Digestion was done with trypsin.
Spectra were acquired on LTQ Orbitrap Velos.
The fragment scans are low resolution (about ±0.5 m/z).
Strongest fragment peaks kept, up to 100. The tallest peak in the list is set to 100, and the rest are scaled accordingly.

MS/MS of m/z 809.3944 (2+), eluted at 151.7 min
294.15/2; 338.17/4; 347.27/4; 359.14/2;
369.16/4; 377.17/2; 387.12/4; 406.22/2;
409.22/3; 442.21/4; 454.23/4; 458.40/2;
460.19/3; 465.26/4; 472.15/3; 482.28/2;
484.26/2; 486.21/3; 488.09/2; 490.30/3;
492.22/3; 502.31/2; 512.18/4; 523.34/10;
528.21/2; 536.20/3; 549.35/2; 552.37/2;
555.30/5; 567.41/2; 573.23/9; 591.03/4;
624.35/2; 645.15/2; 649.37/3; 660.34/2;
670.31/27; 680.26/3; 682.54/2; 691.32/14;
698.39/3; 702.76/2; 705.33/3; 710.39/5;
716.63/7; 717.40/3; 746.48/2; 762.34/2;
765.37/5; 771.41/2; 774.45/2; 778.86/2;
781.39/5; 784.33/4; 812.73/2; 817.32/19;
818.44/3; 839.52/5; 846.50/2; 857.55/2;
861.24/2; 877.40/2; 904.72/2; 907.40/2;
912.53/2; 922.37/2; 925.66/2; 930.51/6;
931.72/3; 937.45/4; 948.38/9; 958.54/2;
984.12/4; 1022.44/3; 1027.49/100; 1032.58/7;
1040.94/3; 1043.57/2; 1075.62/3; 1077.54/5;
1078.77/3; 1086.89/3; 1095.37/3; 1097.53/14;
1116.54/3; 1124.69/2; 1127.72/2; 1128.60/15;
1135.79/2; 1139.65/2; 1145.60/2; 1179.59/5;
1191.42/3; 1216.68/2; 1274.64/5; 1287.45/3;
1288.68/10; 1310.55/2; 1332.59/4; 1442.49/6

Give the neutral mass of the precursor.
That works out to 1616.774 Da: (m/z − 1.00728) × 2.

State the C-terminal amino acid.
Arginine, i.e. R.

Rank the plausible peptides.
ISEC[Carbamidomethyl]TPLFFNAYR
Estimated confidence: confident

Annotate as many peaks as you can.
338.17 y(2) | 409.22 y(3) | 472.15 b(4)-H2O | 490.30 b(4) | 523.34 y(4) | 573.23 b(5)-H2O | 670.31 y(5) | 817.32 y(6) | 818.44 y(6) isotope | 948.38 b(8) | 1027.49 y(8) | 1077.54 b(9)-H2O | 1095.37 b(9) | 1128.60 y(9) | 1288.68 y(10)

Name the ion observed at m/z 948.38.
For m/z 948.38, the assignment is b(8): the first 8 residues (ISECTPLF), charge 1+.